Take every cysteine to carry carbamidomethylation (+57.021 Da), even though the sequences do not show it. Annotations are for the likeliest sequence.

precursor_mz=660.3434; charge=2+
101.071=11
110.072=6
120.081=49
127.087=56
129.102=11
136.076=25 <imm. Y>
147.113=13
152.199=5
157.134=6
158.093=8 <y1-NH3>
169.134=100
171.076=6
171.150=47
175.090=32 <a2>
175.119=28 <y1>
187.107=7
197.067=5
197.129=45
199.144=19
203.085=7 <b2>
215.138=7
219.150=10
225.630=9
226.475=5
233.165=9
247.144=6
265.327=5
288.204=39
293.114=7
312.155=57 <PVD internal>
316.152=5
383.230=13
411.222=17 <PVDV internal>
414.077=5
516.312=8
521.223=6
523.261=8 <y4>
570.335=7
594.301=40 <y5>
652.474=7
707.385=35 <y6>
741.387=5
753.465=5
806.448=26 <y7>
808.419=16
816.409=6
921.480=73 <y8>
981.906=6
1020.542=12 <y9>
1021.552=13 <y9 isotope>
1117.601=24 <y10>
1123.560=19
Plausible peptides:
1. AMPVDVIANAYR	99%
Mods: none
Mass error: +1.4 ppm
Explained intensity: 41%
Backbone bonds with an ion: 8 of 11
Observed mass: 1318.672 Da

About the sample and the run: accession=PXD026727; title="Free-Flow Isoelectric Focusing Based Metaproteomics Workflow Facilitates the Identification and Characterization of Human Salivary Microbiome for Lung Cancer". The protease here was trypsin. Instrument: Q Exactive Plus, HCD.